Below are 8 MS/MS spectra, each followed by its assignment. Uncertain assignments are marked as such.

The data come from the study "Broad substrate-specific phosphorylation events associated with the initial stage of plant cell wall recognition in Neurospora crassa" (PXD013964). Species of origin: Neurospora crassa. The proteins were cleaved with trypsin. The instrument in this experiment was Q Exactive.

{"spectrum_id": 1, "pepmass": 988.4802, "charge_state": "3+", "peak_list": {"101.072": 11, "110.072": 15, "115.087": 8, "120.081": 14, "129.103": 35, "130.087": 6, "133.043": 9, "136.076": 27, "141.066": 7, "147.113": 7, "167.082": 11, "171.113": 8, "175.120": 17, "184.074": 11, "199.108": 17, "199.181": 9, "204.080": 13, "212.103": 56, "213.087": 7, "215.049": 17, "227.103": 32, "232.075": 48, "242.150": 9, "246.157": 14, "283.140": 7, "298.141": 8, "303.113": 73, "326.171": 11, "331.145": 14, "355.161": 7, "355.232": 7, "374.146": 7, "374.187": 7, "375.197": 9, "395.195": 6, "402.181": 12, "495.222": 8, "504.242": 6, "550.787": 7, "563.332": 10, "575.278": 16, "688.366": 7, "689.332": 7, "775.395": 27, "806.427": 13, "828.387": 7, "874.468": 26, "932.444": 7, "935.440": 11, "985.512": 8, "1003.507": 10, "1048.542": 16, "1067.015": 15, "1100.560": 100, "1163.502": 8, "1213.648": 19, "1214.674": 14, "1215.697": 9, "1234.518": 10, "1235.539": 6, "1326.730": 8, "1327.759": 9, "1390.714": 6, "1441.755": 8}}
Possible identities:
  AC[Carbamidomethyl]AVAGYDGLYHELDILPEVSIAEEAR via the M+2 peak (99%)
PTMs: carbamidomethylation on C2; Calculated mass: 2960.4226 Da; Protein's organism: Neurospora crassa; Order not fixed by the main ion series: A1-C2, A5-L14
Explained peaks: immonium H (110.07); immonium C(cam) (133.04); immonium Y (136.08); int. AV (171.11); y1 (175.12); int. PE-CO (199.11); a2 (204.08); int. PE (227.10); b2 (232.08); int. AVA (242.15); y2 (246.16); b3 (303.11); int. PEV (326.17); int. C[Carbamidomethyl]AV (331.15); a4 (374.19); y3 (375.20); b4 (402.18); int. HELD (495.22); y4 (504.24); y10++ (550.79); y5 (575.28); y6 (688.37); y7 (775.40); y8 (874.47); y9 (1003.51); y10 (1100.56); y11 (1213.65); y12 (1326.73); y13 (1441.76)

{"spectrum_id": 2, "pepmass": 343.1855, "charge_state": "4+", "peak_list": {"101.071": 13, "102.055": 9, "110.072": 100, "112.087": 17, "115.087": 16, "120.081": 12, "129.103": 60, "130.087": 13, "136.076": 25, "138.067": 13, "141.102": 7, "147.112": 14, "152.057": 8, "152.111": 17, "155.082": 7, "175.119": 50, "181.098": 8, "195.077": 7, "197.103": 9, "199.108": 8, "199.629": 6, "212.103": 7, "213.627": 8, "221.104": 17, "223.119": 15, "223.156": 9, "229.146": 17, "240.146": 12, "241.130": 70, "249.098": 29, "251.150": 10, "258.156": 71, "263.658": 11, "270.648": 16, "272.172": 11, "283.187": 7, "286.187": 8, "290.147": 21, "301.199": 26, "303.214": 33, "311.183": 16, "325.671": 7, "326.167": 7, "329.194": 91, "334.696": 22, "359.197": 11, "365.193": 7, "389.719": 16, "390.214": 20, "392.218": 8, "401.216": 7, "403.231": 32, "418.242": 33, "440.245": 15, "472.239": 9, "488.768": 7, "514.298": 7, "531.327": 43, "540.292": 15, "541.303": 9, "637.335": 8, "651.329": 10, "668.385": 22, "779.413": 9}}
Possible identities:
  TRAPM[Oxidation]QHIDRK via the M+1 peak (99%)
PTMs: oxidation on M5; Calculated mass: 1367.7092 Da; Protein's organism: Neurospora crassa; Order not fixed by the main ion series: T1-R2, M5-Q6
Explained peaks: immonium Q (101.07); immonium H (110.07); immonium R-NH3 (112.09); y1-H2O (129.10); y1-NH3 (130.09); y1 (147.11); y2++ (152.11); b4++ (213.63); int. HI-CO (223.16); b2-H2O (240.15); b2-NH3 (241.13); int. HI (251.15); b2 (258.16); y2-NH3 (286.19); a3 (301.20); y2 (303.21); b3-H2O (311.18); b3 (329.19); y5++ (334.70); y6-H2O++ (389.72); y6-NH3++ (390.21); y3-NH3 (401.22); y3 (418.24); y7-CH4SO++ (440.25); y7++ (472.24); y4-NH3 (514.30); y4 (531.33); y5 (668.39); y6-NH3 (779.41)

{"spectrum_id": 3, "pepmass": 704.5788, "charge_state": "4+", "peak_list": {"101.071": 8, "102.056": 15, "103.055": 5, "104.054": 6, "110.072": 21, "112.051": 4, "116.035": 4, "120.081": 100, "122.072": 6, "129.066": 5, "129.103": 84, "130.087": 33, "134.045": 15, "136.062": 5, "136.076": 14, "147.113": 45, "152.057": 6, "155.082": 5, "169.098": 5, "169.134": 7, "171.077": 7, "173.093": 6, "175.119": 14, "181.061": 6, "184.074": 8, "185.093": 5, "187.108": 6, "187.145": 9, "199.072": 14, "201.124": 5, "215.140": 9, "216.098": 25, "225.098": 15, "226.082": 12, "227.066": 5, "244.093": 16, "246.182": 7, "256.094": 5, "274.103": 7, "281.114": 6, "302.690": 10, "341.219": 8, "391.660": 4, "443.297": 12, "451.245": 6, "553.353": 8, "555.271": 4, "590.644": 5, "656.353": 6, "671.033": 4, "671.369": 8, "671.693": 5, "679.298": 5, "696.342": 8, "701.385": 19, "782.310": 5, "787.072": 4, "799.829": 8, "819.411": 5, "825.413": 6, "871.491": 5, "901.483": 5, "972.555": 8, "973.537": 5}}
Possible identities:
  NEDGTLVHRYSGGAS[Phospho]SMTGDRPVTVK via the M+1 peak (15%)
  NEDGTLVHRYSGGASS[Phospho]MTGDRPVTVK via the M+1 peak (15%)
  NEDGTLVHRYS[Phospho]GGASSMTGDRPVTVK via the M+1 peak (15%)
  NEDGT[Phospho]LVHRYSGGASSMTGDRPVTVK via the M+1 peak (10%)
Same sequence; the site is what is uncertain.
Explained peaks (first sequence): immonium E (102.06); immonium M (104.05); immonium H (110.07); y1-H2O (129.10); y1-NH3 (130.09); immonium Y (136.08); y1 (147.11); y4-NH3++ (215.14); a2 (216.10); b2-H2O (226.08); b2-NH3 (227.07); b2 (244.09); y2 (246.18); int. DGT-H2O (256.09); int. DGT (274.10); y6-H2O++ (341.22); y23+++ (819.41); y8 (871.49); y9 (972.56)

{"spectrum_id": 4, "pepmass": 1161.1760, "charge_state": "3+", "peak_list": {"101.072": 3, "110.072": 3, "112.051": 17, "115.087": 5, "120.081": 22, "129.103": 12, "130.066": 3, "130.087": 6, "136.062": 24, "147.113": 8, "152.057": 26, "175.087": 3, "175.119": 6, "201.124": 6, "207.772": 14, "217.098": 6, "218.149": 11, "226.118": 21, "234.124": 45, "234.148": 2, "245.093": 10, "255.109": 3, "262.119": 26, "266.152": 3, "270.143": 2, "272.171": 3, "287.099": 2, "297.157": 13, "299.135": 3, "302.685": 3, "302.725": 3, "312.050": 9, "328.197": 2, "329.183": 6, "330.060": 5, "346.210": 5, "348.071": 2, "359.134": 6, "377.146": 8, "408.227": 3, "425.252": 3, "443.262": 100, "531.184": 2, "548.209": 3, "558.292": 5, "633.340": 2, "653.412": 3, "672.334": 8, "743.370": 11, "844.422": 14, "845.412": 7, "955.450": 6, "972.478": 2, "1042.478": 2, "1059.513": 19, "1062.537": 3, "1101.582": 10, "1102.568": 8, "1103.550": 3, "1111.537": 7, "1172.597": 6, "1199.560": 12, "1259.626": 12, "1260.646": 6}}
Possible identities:
  NFDNGPSGSNEGHQNLSGQS[Phospho]ISLSQTANDPQAK via the M+2 peak (45%)
  NFDNGPSGSNEGHQNLS[Phospho]GQSISLSQTANDPQAK via the M+2 peak (40%)
Same sequence; the site is what is uncertain.
Protein's organism: Neurospora crassa
Explained peaks (first sequence): immonium Q (101.07); immonium H (110.07); immonium F (120.08); y1-H2O (129.10); y1-NH3 (130.09); y1 (147.11); y2-NH3 (201.12); y2 (218.15); int. PQ (226.12); a2 (234.12); b2-NH3 (245.09); b2 (262.12); int. DNG (287.10); int. PQA (297.16); int. GPSG (299.14); y3-H2O (328.20); y3-NH3 (329.18); y3 (346.21); b3-H2O (359.13); b3 (377.15); y4-H2O (425.25); y4 (443.26); b5-NH3 (531.18); b5 (548.21); y5 (558.29); y6 (672.33); y7 (743.37); y8 (844.42); y9-NH3 (955.45); y9 (972.48); y10-NH3 (1042.48); y10 (1059.51); y21-H3PO4++ (1103.55); y11 (1172.60); y12 (1259.63)

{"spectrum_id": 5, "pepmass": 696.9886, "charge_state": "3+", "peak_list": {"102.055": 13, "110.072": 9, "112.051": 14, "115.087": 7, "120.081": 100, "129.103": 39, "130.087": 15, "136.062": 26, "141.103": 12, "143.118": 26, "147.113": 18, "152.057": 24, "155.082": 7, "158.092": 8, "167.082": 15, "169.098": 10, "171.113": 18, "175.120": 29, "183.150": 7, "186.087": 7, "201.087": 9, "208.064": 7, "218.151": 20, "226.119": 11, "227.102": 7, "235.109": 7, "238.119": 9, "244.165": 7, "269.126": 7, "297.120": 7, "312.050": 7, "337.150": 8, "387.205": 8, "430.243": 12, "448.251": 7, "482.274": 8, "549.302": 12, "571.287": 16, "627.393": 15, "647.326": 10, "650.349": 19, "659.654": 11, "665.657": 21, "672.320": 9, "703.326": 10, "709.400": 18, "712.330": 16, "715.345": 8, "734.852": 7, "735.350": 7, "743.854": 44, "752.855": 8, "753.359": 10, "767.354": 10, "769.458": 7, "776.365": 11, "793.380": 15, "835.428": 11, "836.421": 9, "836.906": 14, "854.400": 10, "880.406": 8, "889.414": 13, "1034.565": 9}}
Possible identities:
  GLFSVGSGGSSS[Phospho]PSRSQPASR via the M+1 peak (50%)
  GLFSVGSGGSSSPSRS[Phospho]QPASR via the M+1 peak (15%)
  GLFSVGSGGSSSPS[Phospho]RSQPASR via the M+1 peak (15%)
  GLFSVGSGGSS[Phospho]SPSRSQPASR via the M+1 peak (10%)
Same sequence; the site is what is uncertain.
Protein's organism: Neurospora crassa
Explained peaks (first sequence): immonium F (120.08); a2 (143.12); y1-NH3 (158.09); b2 (171.11); y1 (175.12); b4-H2O (387.21); y4 (430.24); y11-H3PO4++ (571.29); y15-H3PO4++ (715.35); y16-H3PO4++ (743.85); y17-H3PO4++ (793.38); y18-H3PO4++ (836.91)

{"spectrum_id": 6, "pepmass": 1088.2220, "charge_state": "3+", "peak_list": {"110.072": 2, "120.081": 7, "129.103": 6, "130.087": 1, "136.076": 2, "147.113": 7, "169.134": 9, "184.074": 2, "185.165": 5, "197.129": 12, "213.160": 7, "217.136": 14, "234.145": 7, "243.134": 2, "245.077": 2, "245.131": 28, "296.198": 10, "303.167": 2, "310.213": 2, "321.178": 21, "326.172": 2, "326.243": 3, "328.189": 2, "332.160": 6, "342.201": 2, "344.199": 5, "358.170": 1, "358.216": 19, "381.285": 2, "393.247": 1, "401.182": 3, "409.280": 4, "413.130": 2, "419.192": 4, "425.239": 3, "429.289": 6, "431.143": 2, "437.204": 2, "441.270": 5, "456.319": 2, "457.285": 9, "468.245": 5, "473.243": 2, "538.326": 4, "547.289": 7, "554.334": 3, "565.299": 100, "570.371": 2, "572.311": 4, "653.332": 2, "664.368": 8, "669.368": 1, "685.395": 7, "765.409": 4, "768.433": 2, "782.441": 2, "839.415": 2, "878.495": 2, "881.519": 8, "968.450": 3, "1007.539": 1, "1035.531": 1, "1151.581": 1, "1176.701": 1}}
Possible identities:
  LMLVLDPVPVVIEDADEFDGSELTVPFSSK via the M+1 peak (99%)
PTMs: none; Calculated mass: 3260.6414 Da; Protein's organism: Neurospora crassa; Order not fixed by the main ion series: L1-M2, P9-V11, I12-D19, G20-S21
Explained peaks: immonium F (120.08); y1-H2O (129.10); y1-NH3 (130.09); y1 (147.11); int. PV-CO (169.13); int. LV-CO (185.17); int. PV (197.13); int. LV (213.16); a2 (217.14); y2 (234.15); int. IE (243.13); int. ED (245.08); b2 (245.13); int. VPV (296.20); y3-H2O (303.17); y3 (321.18); int. LDP (326.17); int. LVL (326.24); int. VLD (328.19); int. PFS (332.16); int. VIE (342.20); int. MLV (344.20); b3 (358.22); int. PVPV (393.25); int. PVVI (409.28); int. PFSS (419.19); int. VLDP (425.24); a4 (429.29); int. EDAD (431.14); int. LVLD (441.27); b4 (457.29); y4 (468.25); int. PVVIE (538.33); y5-H2O (547.29); y5 (565.30); b5 (570.37); y6 (664.37); b6 (685.40); y7 (765.41); b7 (782.44); y8 (878.50); b8 (881.52); y9 (1007.54); y11 (1151.58); b11 (1176.70)

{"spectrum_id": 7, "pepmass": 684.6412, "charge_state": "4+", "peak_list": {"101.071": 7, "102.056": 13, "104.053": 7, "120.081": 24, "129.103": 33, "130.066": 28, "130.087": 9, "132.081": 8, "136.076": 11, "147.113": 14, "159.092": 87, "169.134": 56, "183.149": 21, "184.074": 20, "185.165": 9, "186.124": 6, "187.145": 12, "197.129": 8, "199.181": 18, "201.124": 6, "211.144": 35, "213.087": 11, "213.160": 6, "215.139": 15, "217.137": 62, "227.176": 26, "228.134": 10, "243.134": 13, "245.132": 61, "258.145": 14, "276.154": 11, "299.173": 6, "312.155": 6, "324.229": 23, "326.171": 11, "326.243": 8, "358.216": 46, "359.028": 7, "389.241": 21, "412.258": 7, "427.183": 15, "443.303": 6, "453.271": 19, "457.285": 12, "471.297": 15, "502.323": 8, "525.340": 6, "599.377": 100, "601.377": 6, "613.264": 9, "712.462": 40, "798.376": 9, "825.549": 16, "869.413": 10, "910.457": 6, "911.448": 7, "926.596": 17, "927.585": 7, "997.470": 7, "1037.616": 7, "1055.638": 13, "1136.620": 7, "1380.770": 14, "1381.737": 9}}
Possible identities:
  IMLLVQAGKPVDDWIETLLPLLEK via the M+1 peak (90%)
  IMLLVQ[Deamidated]AGKPVDDWIETLLPLLEK (5%)
Deamidation and a 13C precursor both add about 1 Da.
PTMs: none; Calculated mass: 2733.5391 Da; Protein's organism: Neurospora crassa; Order not fixed by the main ion series: I1-M2, V5-D13, W14-I15
Explained peaks (first sequence): immonium Q (101.07); immonium E (102.06); immonium M (104.05); y1-H2O (129.10); y2-NH3++ (130.07); y1-NH3 (130.09); y1 (147.11); immonium W (159.09); int. PV-CO (169.13); int. LP-CO (183.15); int. LV-CO (185.17); int. GK (186.12); int. TL-CO (187.15); int. PV (197.13); int. LL-CO (199.18); int. LP (211.14); int. LV (213.16); int. TL (215.14); a2 (217.14); int. LL (227.18); int. VQ (228.13); int. IE (243.13); b2 (245.13); y2-H2O (258.15); y2 (276.15); int. VQA (299.17); int. PVD (312.16); int. LLP (324.23); int. LLV (326.24); b3 (358.22); y3 (389.24); int. LVQA (412.26); int. PVDD (427.18); a4 (443.30); int. PLLE (453.27); int. MLLV (457.29); b4 (471.30); y4 (502.32); y5 (599.38); int. PVDDW (613.26); y6 (712.46); y7 (825.55); y8 (926.60); y9-H2O (1037.62); y9 (1055.64); b13 (1380.77)

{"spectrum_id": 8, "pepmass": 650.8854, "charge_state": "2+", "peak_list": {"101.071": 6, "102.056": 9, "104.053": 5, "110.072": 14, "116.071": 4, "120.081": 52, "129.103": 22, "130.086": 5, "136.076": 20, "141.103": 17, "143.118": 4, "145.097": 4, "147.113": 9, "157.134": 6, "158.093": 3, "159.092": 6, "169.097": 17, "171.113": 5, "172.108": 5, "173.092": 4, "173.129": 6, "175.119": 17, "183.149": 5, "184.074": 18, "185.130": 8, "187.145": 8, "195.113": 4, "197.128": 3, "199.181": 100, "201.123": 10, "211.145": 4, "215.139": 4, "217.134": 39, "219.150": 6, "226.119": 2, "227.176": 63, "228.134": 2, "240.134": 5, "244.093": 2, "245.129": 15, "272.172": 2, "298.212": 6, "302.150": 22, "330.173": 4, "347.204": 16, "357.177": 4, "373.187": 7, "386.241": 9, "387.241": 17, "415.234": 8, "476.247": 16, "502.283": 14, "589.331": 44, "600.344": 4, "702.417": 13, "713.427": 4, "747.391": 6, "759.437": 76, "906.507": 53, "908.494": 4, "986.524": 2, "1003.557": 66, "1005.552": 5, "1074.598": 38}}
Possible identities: unidentified